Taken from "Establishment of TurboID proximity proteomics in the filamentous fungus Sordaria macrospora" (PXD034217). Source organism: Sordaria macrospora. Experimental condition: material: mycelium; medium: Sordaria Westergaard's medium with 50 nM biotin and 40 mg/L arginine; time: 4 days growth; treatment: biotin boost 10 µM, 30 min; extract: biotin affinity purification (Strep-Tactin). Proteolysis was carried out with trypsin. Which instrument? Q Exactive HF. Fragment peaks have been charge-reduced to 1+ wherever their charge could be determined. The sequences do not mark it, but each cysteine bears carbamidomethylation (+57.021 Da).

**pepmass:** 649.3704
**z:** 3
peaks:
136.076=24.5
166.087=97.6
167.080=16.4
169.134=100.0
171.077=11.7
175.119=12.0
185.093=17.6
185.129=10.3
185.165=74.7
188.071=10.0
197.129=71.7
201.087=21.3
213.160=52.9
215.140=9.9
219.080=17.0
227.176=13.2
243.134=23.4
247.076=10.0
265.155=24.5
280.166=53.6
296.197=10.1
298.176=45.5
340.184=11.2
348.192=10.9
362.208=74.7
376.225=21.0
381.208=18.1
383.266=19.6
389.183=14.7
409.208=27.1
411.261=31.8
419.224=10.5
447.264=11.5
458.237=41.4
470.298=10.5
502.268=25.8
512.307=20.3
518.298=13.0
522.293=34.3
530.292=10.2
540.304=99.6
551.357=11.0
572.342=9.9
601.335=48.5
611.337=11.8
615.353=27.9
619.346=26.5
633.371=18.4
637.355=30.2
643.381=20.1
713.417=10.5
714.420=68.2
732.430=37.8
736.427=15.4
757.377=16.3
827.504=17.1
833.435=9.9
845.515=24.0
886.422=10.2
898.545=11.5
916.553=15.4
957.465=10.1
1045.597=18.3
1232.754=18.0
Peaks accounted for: 166.087 is y1, 265.155 is y2, 362.208 is y3, 213.160 is b2, 376.225 is b3, 447.264 is b4, 518.298 is b5, 619.346 is b6, 732.430 is b7, 845.515 is b8, 916.553 is b9, 1045.597 is b10, 601.335 is b6-H2O, 714.420 is b7-H2O, 827.504 is b8-H2O, 898.545 is b9-H2O, 185.165 is a2, 280.166 is internal PSL-H2O, 298.176 is internal PSL, 348.192 is internal LYA, 411.261 is internal PSLL, 540.304 is internal PSLLE, 637.355 is internal PSLLEP, 136.076 is immonium Y
Match: VLYAATLLAEPSLLEPVF
Match probability: 99%
Next best: none
Modified residues: none; Chemical formula: C94H148N18O26; Calculated monoisotopic mass: 1945.0812 Da; Matched intensity: 54%; From protein: Elongation factor 2 (SMACR_00852, A0A8S9A7J5); Observed mass: 1945.089 Da; Specificity: one end was not made by the enzyme; Order taken from the database: V1-L2, P11-E15